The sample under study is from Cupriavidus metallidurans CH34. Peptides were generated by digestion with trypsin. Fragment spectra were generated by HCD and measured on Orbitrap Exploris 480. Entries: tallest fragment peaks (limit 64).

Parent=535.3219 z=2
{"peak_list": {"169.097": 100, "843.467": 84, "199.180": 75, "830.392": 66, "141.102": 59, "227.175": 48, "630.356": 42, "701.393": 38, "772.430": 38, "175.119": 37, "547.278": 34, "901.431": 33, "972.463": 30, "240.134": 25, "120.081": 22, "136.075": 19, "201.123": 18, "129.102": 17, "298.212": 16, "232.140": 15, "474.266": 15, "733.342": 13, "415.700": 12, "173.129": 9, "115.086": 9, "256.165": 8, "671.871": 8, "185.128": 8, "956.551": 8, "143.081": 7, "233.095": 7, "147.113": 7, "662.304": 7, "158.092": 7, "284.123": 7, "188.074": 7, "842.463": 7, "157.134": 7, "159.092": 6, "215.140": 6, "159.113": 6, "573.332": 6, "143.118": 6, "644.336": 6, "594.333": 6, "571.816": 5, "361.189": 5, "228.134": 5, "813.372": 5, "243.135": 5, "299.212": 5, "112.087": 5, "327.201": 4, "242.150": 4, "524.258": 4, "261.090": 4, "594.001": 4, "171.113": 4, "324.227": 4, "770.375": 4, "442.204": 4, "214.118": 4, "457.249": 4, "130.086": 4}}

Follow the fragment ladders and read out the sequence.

At charge 2+, a precursor m/z of 535.3219 gives a neutral mass of 1068.629 Da.

From the C-terminus, the y series, with water plus one proton (19.018) as its origin:
y1 175.119: +156.101 = R
y2 232.140: +57.021 = G
y4 474.266: +242.126 = a gap that may be E + L/I, or K + N (this step gives no order)
y5 573.332: +99.066 = V
y6 630.356: +57.024 = G
y7 701.393: +71.037 = A
y8 772.430: +71.037 = A
y9 843.467: +71.037 = A
y10 956.551: +113.084 = L/I
Interval from the last y ion to the full peptide (MH+): 113.09 = L/I

b ions: N-terminus first, starting mass one proton (1.007):
b2 227.175: +226.168 = a mass that would fit L/I + L/I
b3 298.212: +71.037 = A

Putting the steps together: LLAAAGV[242.126 Da]GR. This is not a full sequence. Any L could be I.

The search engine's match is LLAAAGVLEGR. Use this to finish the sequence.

Gap 242.126 -> LE (242.127)
Its calculated mass is 1068.629 Da, and the precursor gives 1068.629.

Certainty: almost certain, 99%
Ion assignments:
- 175.119: y1
- 232.140: y2
- 474.266: y4
- 573.332: y5
- 630.356: y6
- 701.393: y7
- 772.430: y8
- 843.467: y9
- 956.551: y10
- 227.175: b2
- 298.212: b3
- 158.092: y1-17
- 199.180: a2
- 115.086: int(AA-28)
- 143.081: int(AA)
- 157.134: int(LA-28)
- 185.128: int(LA)
- 214.118: int(AAA)
- 215.140: int(LE-28)
- 228.134: int(AGV)
- 243.135: int(LE)
- 256.165: int(LAA)
- 327.201: int(LAAA)
- 112.087: imm R-17